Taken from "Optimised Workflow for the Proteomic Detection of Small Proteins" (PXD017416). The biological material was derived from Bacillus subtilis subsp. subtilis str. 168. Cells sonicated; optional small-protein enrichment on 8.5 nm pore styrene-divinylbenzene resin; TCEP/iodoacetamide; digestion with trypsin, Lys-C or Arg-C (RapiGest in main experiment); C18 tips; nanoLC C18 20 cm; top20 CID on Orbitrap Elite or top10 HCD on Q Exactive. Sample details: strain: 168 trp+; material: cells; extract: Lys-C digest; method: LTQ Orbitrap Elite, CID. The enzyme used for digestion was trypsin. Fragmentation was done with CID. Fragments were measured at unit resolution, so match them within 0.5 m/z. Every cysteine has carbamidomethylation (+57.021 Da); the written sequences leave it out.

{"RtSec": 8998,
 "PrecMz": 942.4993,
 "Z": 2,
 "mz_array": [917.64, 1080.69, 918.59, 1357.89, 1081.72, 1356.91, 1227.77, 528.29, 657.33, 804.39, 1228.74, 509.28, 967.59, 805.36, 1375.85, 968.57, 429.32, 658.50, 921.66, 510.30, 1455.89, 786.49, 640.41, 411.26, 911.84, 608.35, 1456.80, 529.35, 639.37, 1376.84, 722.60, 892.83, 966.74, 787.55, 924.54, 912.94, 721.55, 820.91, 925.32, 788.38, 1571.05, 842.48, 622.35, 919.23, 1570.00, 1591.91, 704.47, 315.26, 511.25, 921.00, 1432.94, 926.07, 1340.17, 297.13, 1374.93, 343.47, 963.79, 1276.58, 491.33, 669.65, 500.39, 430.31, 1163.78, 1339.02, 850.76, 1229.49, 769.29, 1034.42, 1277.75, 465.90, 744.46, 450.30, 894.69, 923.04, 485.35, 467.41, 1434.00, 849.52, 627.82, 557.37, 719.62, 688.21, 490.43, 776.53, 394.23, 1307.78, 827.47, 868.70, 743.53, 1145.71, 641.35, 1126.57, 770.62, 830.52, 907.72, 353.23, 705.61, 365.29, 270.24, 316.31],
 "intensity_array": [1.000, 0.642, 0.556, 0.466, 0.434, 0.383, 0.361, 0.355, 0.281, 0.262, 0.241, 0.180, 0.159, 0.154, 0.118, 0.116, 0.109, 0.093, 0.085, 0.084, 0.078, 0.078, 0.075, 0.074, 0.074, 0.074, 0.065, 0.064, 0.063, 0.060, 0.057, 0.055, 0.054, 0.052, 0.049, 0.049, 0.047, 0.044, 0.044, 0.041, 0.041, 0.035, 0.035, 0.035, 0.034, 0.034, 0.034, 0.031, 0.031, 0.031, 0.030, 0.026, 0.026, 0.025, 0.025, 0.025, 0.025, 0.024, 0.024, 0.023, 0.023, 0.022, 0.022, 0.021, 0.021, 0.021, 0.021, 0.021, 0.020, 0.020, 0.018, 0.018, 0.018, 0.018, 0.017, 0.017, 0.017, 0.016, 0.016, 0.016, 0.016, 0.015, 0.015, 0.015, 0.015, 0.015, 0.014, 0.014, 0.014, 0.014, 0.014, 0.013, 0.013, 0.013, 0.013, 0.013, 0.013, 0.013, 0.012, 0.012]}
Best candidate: [Carbamyl]-GTLNVEFYPVLVGSAFK [80%]
Peak identities: b3 at 315.26; y3 at 365.29; b4-H2O at 411.26; b4 at 429.32; b4 iso1 at 430.31; y5-H2O at 491.33; a5 at 500.39; y5 at 509.28; b5 at 528.29; b5 iso1 at 529.35; y6 at 608.35; b6-H2O at 639.37; b6-NH3 at 640.41; b6-NH3 iso1 at 641.35; b6 at 657.33; b6 iso1 at 658.50; y7-NH3 at 704.47; y7-NH3 iso1 at 705.61; y7 at 721.55; b7-H2O at 786.49; b7 at 804.39; b7 iso1 at 805.36; y9 at 917.64; y9 iso1 at 918.59; b8 at 967.59; b8 iso1 at 968.57; y10 at 1080.69; y10 iso1 at 1081.72; b10 at 1163.78; y11 at 1227.77; y11 iso1 at 1228.74; y12 at 1356.91; b12-H2O at 1357.89; b12 at 1375.85; b12 iso1 at 1376.84; b13 at 1432.94; b13 iso1 at 1434.00; y13 at 1455.89; y13 iso1 at 1456.80; y14 at 1570.00; y14 iso1 at 1571.05